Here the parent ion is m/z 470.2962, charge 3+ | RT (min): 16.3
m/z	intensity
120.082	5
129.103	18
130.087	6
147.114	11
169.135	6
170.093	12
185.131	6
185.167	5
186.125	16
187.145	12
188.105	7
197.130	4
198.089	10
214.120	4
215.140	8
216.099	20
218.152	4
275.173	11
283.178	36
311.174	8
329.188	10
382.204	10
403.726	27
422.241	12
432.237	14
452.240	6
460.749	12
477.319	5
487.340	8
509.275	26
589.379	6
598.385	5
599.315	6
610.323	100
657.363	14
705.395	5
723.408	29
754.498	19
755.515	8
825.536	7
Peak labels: 129.103: y1-H2O, 130.087: y1-NH3, 147.114: y1, 186.125: a2, 214.120: b2, 477.319: y9^2, 487.340: y4, 589.379: y11-H2O^2, 598.385: y11^2, 754.498: y7, 825.536: y8
Potential peptides:
1) NVEIKAPGIIARK (prob. 99%)
Error: +7.5 ppm
Bonds covered: 6 of 12
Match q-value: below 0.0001
Likely also present: GGTLTSFGAK [z=2] - 216.099: b3, 218.152: y2, 275.173: y3, 422.241: y4, 509.275: y5, 610.323: y6, 723.408: y7

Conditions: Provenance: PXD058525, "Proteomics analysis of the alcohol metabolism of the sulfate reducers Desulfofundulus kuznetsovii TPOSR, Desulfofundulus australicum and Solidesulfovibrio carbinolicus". Recorded for this sample: material: cells; genotype: wild type; treatment: electron donor: ethanol; dose: 20 mM; medium: sulfate basal medium with cobalt and vitamin B12; time: mid-exponential phase. Protein digestion was performed with trypsin. The instrument in this experiment was Orbitrap Exploris 480; ions were fragmented by HCD.